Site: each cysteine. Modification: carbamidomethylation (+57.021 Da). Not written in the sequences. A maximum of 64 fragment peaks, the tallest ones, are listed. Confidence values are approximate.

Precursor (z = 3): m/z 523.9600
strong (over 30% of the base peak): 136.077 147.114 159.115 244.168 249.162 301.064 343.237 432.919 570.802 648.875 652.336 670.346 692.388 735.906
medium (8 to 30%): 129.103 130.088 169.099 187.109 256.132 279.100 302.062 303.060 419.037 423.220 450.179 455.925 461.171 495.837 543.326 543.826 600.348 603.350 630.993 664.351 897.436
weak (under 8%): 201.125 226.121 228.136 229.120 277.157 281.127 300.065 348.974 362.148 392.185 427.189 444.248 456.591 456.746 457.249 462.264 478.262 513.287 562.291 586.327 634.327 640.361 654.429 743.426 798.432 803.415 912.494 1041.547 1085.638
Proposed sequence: VSSPNSTSRPTLPVK (high)
Modified residues: none
Chemical formula: C67H116N20O23
Theoretical neutral mass: 1568.8522 Da
Share of listed intensity explained: 43%
Bonds covered: 8 of 14
Protein's organism: Homo sapiens
Neutral mass: 1568.858 Da
Order not shown by the fragments: S6-R9, P10-L12, P13-V14
Assigned peaks: 147.114 is y1; 343.237 is y3; 654.429 is y6; 1085.638 is y10; 543.326 is y10^2+; 600.348 is y11^2+; 648.875 is y12^2+; 432.919 is y12^3+; 692.388 is y13^2+; 735.906 is y14^2+; 187.109 is b2; 129.103 is y1-H2O; 130.088 is y1-NH3; 640.361 is y12-NH3^2+; 169.099 is b2-H2O; 256.132 is b3-H2O; 159.115 is a2; 543.826 is y10^2+ 13C

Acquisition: Organism(s): Homo sapiens. Dissociation method: HCD.